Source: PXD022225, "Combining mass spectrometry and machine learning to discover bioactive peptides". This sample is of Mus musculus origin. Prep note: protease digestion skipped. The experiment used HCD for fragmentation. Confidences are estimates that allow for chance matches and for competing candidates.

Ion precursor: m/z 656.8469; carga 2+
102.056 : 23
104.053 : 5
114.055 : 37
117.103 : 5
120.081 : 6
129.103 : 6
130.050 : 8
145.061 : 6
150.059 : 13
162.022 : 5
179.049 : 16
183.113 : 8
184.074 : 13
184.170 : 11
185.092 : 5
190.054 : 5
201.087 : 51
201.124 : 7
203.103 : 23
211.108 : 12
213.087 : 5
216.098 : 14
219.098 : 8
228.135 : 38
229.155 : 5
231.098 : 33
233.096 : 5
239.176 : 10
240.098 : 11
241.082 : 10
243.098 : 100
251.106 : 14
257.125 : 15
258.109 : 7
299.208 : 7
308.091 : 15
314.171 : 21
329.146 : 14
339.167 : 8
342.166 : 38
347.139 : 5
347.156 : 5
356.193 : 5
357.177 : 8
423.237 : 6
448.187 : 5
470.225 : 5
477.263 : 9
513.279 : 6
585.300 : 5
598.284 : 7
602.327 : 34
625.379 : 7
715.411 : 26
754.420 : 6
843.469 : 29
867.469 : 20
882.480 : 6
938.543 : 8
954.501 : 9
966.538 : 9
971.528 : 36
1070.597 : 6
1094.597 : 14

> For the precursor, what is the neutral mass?
1311.679 Da, from (m/z − 1.00728) × 2.

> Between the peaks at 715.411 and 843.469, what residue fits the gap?
Peak-to-peak difference 128.058; matches glutamine (Q), residue mass 128.059.

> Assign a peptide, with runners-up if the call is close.
- [+42.0106]-AEVQQLRVQEA (firm, 99%)

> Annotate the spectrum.
* 102.056 = Imm-E
* 114.055 = b1
* 201.087 = y2-H2O
* 219.098 = y2
* 228.135 = internal VQ
* 240.098 = internal QE-H2O
* 243.098 = b2
* 257.125 = internal QQ
* 258.109 = internal QE
* 314.171 = a3
* 329.146 = y3-H2O
* 339.167 = internal EVQ-H2O
* 342.166 = b3
* 347.156 = y3
* 356.193 = internal VQQ
* 357.177 = internal EVQ
* 470.225 = b4
* 477.263 = y8-H2O++
* 513.279 = internal RVQE
* 585.300 = y5-NH3
* 598.284 = b5
* 602.327 = y5
* 715.411 = y6
* 843.469 = y7
* 867.469 = b7
* 938.543 = a8
* 954.501 = y8-NH3
* 966.538 = b8
* 971.528 = y8
* 1070.597 = y9
* 1094.597 = b9

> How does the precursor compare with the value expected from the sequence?
Since the calculated m/z is 656.8464, the error works out to +0.7 ppm.

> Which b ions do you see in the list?
b1, b2, b3, b4, b5, b7, b8 and b9.

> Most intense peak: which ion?
At m/z 243.098: b2, corresponding to the first 2 residues (AE), charge 1+.

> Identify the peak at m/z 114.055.
The ion at m/z 114.055 is b1, corresponding to the first residue (A), charge 1+.